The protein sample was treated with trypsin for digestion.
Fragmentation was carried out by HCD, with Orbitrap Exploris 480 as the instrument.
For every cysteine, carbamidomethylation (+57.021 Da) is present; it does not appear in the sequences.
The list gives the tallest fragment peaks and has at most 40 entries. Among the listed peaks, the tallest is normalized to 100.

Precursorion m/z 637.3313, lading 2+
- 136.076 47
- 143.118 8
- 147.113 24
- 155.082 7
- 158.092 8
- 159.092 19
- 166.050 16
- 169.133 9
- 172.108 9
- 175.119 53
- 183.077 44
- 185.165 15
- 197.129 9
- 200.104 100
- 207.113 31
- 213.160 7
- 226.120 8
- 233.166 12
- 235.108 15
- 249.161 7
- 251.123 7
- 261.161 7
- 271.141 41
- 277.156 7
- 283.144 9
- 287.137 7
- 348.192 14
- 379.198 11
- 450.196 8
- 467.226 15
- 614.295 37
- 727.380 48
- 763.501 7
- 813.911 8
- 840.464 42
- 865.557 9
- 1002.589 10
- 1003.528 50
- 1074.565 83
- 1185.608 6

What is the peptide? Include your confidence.
- AQAYLLFYER (prob. 0.99)

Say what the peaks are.
136.076 = Imm-Y; 158.092 = y1-NH3; 172.108 = a2; 175.119 = y1; 183.077 = b2-NH3; 200.104 = b2; 207.113 = internal AY-CO; 233.166 = internal LF-CO; 235.108 = internal AY; 249.161 = internal YL-CO; 261.161 = internal LF; 271.141 = b3; 277.156 = internal YL; 287.137 = y2-NH3; 348.192 = internal AYL; 450.196 = y3-NH3; 467.226 = y3; 614.295 = y4; 727.380 = y5; 840.464 = y6; 1003.528 = y7; 1074.565 = y8; 1185.608 = y9-NH3

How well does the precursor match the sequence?
From the calculated m/z, 637.3324, an error of -1.7 ppm follows.

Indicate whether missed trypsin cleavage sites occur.
No, none.

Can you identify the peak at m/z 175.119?
m/z 175.119: y1, the last residue (R), charge 1+.

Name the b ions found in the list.
b2 and b3.